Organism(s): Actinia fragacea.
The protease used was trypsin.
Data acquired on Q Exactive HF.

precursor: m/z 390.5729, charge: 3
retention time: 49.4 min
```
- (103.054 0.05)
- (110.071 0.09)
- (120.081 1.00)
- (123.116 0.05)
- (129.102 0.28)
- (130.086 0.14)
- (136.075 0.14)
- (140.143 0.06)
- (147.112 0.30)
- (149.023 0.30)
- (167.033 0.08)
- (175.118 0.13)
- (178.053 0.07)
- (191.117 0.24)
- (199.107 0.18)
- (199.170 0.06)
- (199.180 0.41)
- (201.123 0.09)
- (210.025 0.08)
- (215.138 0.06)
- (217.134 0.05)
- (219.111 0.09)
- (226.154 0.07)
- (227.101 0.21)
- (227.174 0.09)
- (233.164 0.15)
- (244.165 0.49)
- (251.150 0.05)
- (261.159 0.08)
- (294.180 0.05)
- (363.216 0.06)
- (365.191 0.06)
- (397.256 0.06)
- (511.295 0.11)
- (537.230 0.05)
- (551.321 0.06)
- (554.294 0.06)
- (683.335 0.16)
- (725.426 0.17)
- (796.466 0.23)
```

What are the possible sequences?
LLFATLNHLK
Confidence in the match: 0.99

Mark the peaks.
mz,ion
110.071,immonium H
120.081,immonium F
129.102,y1-H2O
130.086,y1-NH3
147.112,y1
191.117,int. FA-CO
199.180,a2
215.138,int. TL
219.111,int. FA
227.174,b2
233.164,int. LF-CO
251.150,int. HL
261.159,int. LF
363.216,y6^2+
365.191,int. LNH
397.256,y3
511.295,y4
725.426,y6
796.466,y7

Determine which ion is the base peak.
The identity of the m/z 120.081 peak is immonium F: the immonium ion of phenylalanine.

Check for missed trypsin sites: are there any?
No missed cleavages.